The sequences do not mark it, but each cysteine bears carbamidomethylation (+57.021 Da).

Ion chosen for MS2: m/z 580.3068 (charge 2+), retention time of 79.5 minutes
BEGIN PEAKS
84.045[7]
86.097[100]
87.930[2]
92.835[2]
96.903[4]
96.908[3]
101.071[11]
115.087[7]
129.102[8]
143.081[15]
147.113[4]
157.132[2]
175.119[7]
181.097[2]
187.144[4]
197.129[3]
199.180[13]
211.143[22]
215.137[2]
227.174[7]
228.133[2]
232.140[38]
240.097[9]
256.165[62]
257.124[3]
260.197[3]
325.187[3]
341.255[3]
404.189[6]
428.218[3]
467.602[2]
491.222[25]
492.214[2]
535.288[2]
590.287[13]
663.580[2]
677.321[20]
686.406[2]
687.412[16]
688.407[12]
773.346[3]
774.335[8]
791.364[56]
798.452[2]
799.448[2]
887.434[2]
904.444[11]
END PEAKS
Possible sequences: {"AALINSVSGDGR": "99%"}
Calculated mass: 1158.5993 Da
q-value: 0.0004
Precursor neutral mass: 1158.599 Da
Order taken from the database: G9-D10
What each peak is: 175.119 y1 +R, 232.140 y2 +G, 404.189 y4 +GD, 491.222 y5 +S, 590.287 y6 +V, 677.321 y7 +S, 791.364 y8 +N, 904.444 y9 +I, 143.081 b2 +AA, 256.165 b3 +L, 773.346 y8-H2O, 774.335 y8-NH3, 115.087 a2, 199.180 LI-CO internal, 227.174 LI internal, 228.133 IN internal, 86.097 imm L/I

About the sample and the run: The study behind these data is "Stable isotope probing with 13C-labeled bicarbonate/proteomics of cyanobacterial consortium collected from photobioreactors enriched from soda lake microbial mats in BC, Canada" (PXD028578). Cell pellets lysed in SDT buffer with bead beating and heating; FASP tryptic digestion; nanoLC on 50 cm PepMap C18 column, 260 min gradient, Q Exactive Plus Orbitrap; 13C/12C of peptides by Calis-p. Sample conditions: organism: cyanobacterial consortium (Candidatus Phormidium alkaliphilum with heterotrophic bacteria); material: cell pellet; treatment: 13C-bicarbonate (2% 13C); setting: stirred photobioreactor, 16:8 h light:dark. Protease for the digest: trypsin. Fragmentation by HCD.